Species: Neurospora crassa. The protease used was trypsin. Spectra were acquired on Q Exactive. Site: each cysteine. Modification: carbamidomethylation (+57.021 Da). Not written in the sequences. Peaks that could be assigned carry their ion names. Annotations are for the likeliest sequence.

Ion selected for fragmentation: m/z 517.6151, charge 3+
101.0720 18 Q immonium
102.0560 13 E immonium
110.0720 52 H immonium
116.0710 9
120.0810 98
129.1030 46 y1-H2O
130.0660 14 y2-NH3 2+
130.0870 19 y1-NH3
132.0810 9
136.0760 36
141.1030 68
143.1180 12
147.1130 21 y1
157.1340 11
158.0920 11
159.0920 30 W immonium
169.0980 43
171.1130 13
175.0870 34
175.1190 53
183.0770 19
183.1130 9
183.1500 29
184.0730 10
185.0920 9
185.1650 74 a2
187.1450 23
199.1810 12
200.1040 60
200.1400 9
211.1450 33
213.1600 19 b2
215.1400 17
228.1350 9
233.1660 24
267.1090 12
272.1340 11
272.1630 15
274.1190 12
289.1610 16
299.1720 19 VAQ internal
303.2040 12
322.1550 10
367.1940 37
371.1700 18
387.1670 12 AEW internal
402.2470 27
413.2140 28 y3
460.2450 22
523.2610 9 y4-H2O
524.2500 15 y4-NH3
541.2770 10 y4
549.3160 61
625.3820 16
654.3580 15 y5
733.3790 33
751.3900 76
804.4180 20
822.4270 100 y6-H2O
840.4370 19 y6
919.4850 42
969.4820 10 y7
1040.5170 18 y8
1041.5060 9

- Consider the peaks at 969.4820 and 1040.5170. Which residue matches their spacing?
  The interval measures 71.0350 and matches alanine (A), residue mass 71.0371.

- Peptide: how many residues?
  A total of 13 residues.

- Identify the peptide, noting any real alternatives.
  LVAQVAEWIQHEK
Certainty: secure
Not ruled out: nothing close

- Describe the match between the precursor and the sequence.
  The expected m/z is 517.6157, making the error -1.2 ppm.